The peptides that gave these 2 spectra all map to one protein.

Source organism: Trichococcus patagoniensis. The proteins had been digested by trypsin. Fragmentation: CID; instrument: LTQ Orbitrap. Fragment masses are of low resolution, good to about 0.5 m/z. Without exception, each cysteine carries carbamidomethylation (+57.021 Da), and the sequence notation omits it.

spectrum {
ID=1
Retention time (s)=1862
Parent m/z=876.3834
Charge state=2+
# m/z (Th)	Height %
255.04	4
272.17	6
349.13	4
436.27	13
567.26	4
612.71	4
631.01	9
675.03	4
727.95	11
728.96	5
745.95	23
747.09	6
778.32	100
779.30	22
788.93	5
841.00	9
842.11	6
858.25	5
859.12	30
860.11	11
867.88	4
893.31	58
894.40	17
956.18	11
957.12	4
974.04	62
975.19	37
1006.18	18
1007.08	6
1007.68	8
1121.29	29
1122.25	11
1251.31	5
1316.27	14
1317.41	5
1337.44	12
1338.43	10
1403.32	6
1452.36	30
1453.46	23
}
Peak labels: 349.13 y3, 631.01 b5, 727.95 b6-H2O, 728.96 b6-H2O 13C, 745.95 b6, 747.09 b6 13C, 778.32 y7, 779.30 y7 13C, 841.00 b7-H2O, 842.11 b7-H2O 13C, 859.12 b7, 860.11 b7 13C, 893.31 y8, 894.40 y8 13C, 956.18 b8-H2O, 957.12 b8-H2O 13C, 974.04 b8, 975.19 b8 13C, 1006.18 y9, 1007.08 y9 13C, 1121.29 y10, 1122.25 y10 13C, 1316.27 b11, 1317.41 b11 13C, 1337.44 y12, 1338.43 y12 13C, 1403.32 b12, 1452.36 y13, 1453.46 y13 13C
Interpretation: WIDSEDLDPNMSSSR
Match confidence: secure
Lower-ranked matches: none

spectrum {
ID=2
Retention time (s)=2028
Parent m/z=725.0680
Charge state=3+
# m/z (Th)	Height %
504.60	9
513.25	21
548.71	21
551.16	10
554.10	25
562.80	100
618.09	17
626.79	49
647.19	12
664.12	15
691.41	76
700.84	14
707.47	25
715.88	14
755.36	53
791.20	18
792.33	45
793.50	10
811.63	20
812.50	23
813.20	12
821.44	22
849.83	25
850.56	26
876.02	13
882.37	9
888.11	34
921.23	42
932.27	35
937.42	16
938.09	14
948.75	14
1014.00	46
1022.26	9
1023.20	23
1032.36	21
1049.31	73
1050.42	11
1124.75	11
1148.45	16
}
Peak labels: 513.25 b9 2+, 551.16 y4, 562.80 b10 2+, 626.79 b11 2+, 647.19 y5-NH3 or y17 3+, 664.12 y5, 691.41 b12 2+, 755.36 b14 2+, 792.33 y7, 793.50 y7 13C, 811.63 b15 2+, 876.02 b16 2+, 921.23 y8, 932.27 b17 2+, 1014.00 b18 2+, 1049.31 y9, 1050.42 y9 13C, 1148.45 y10
Interpretation: SFHKGVQQLVQEGAIQLYK
Match confidence: secure
Lower-ranked matches: none

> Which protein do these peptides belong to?
Peptide chain release factor 3 (prfC, A0A2T5IQZ9).

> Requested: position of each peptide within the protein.
SFHKGVQQLVQEGAIQLYK (412-430), WIDSEDLDPNMSSSR (474-488).

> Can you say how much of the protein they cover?
34 of 525 residues covered (6%).